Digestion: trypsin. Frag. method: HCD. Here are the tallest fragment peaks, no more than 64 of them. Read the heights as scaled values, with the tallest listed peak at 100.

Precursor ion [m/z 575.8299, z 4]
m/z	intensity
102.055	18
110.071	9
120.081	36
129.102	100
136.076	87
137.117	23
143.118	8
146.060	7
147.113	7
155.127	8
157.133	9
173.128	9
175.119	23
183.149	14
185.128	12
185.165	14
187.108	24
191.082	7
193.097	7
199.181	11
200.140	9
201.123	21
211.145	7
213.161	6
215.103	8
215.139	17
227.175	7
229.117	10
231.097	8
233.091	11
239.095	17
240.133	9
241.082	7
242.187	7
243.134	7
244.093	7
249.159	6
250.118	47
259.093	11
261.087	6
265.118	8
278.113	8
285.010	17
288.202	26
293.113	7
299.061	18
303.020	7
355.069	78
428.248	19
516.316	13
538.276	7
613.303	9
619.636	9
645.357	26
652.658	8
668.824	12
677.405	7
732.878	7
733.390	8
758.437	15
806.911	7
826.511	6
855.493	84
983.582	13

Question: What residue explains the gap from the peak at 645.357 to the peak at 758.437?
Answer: The residue mass of leucine or isoleucine (L/I) is 113.084, which matches the gap of 113.080.

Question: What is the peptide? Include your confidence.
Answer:
1) NYEEIAKVEKLKPLEVELR | confident

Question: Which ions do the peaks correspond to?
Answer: y1 175.119 | y2 288.202 | y4 516.316 | y5 645.357 | y6 758.437 | y7 855.493 | y7 2+ 428.248 | y8 983.582 | y11 2+ 677.405 | y14 2+ 826.511 | b2 278.113 | b2-NH3 261.087 | a2 250.118 | imm E 102.055 | imm Y 136.076

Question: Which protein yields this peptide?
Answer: Transmembrane emp24 domain-containing protein 10 (TMED10, P49755), residues 134 to 152.

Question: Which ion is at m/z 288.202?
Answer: The m/z 288.202 peak is y2, meaning the last 2 residues (LR), charge 1+.

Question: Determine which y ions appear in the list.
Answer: y1, y2, y4, y5, y6, y7, y8, y11 and y14.

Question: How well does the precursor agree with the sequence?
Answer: The theoretical value, m/z 575.8270, yields a relative error of +5.1 ppm.